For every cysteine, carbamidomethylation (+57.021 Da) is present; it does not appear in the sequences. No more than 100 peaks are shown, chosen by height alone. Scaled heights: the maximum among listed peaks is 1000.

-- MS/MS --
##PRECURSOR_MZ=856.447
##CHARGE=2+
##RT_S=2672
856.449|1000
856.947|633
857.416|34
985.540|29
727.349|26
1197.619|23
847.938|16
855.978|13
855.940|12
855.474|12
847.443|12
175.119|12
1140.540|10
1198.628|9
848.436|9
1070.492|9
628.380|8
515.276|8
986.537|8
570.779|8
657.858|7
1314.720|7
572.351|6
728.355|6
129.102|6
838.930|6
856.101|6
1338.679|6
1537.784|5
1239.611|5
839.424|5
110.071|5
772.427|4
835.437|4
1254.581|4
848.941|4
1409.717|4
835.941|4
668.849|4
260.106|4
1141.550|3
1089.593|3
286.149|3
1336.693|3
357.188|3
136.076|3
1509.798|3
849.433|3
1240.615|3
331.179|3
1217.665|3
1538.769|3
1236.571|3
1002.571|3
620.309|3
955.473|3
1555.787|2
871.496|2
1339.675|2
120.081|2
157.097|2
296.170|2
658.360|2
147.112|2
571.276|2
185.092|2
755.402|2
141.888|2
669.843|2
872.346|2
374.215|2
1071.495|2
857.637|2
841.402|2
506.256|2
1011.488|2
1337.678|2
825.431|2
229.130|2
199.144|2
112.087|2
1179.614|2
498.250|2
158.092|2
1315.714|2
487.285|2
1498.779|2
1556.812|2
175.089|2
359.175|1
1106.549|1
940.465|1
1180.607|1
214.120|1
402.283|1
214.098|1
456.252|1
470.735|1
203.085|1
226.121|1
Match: MAGVRPDNVAEVVAGAR
Confidence: confident, 99%
Mods: none | Calculated monoisotopic mass: 1710.8835 Da | Matched intensity: 91% | Bonds covered: 13 of 16 | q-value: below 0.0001 | Observed mass: 1710.879 Da | Order not shown by the fragments: M1-A2, P6-D7, G15-A16
Ion assignments: 112.09 (imm R-17); 129.10 (internal GV-28); 157.10 (internal GV); 158.09 (y1-17); 175.09 (a2); 175.12 (y1); 199.14 (internal VV); 203.09 (b2); 229.13 (y2-17); 260.11 (b3); 286.15 (y3-17); 331.18 (a4); 357.19 (y4-17); 359.18 (b4); 374.22 (y4); 456.25 (y5-17); 470.74 (b9^2); 498.25 (b5-17); 506.26 (b10^2); 515.28 (b5); 570.78 (b11^2); 571.28 (b11^2+i); 572.35 (y6); 620.31 (b12^2); 668.85 (y13-17^2); 669.84 (b13^2); 727.35 (b7); 728.36 (b7+i); 755.40 (y15^2); 772.43 (y8); 841.40 (b8); 847.44 (prec-18^2); 847.94 (prec-17^2); 848.44 (prec-17^2+i); 848.94 (prec-17^2+2i); 856.45 (prec^2); 856.95 (prec^2+i); 871.50 (y9); 940.47 (b9); 985.54 (y10); 986.54 (y10+i); 1011.49 (b10); 1140.54 (b11); 1141.55 (b11+i); 1179.61 (y12-18); 1197.62 (y12); 1198.63 (y12+i); 1239.61 (b12); 1240.62 (b12+i); 1336.69 (y13-17); 1338.68 (b13); 1339.68 (b13+i); 1409.72 (b14); 1509.80 (y15); 1537.78 (b16)

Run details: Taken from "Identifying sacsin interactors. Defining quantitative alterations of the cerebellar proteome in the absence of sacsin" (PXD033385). The study covers Homo sapiens and Mus musculus. The sample: strain: C57BL/6; material: cerebellum; genotype: wild type; extract: whole tissue lysate (8 M urea); method: Orbitrap Exploris 480. Proteolysis: trypsin. Fragment ions were generated by HCD.